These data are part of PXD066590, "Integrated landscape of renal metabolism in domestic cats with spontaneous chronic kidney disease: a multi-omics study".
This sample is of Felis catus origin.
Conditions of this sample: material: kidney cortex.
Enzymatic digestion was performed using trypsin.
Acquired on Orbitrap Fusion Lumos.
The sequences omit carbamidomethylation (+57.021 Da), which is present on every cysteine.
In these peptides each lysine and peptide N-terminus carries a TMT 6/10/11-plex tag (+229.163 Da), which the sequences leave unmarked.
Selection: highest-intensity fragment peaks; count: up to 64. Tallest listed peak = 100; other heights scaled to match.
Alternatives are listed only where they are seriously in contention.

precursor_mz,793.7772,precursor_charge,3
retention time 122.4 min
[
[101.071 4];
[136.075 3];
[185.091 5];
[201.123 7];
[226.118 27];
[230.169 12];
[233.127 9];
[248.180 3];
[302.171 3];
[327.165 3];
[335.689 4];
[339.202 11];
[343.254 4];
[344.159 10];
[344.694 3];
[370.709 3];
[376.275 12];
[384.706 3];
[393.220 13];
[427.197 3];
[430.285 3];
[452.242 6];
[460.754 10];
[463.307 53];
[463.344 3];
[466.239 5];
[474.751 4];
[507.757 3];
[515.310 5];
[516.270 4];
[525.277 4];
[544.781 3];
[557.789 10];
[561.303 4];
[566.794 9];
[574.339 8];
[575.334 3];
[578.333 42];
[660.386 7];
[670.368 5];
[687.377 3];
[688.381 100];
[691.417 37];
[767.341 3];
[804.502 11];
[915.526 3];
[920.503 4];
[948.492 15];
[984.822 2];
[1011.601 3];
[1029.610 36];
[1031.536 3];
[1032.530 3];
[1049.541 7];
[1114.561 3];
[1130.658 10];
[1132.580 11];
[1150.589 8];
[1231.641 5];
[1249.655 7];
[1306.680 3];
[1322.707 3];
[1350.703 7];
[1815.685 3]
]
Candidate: LSGSNPYTTVTPQIIN(+0.98)SK
Est. probability: 0.99
Elemental formula: C100[13C]8H177N23[15N]2O34 | Calculated monoisotopic mass: 2378.3099 Da | Mass error: -0.0 ppm | Cleavages seen: 14 of 17 | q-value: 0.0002 | Protein match: Actinin alpha 4 (ACTN4, A0ABI8AA22) | Measured neutral mass: 2378.310 Da
Matched peaks: 376.28 = y(1); 463.31 = y(2); 578.33 = y(3); 691.42 = y(4); 804.50 = y(5); 1029.61 = y(7); 515.31 = y(7)^2; 1130.66 = y(8); 343.25 = b(1); 430.29 = b(2); 574.34 = b(4); 688.38 = b(5); 948.49 = b(7); 1049.54 = b(8); 1150.59 = b(9); 1249.66 = b(10); 1350.70 = b(11); 561.30 = y(3)-NH3; 915.53 = y(6)-NH3; 1011.60 = y(7)-H2O; 670.37 = b(5)-H2O; 1031.54 = b(8)-H2O; 1132.58 = b(9)-H2O; 1231.64 = b(10)-H2O; 660.39 = a(5); 920.50 = a(7); 1322.71 = a(11); 201.12 = TV internal; 226.12 = PQ internal; 302.17 = TTV internal; 327.17 = TPQ internal; 339.20 = PQI internal; 101.07 = imm Q; 136.08 = imm Y; 230.17 = intact tag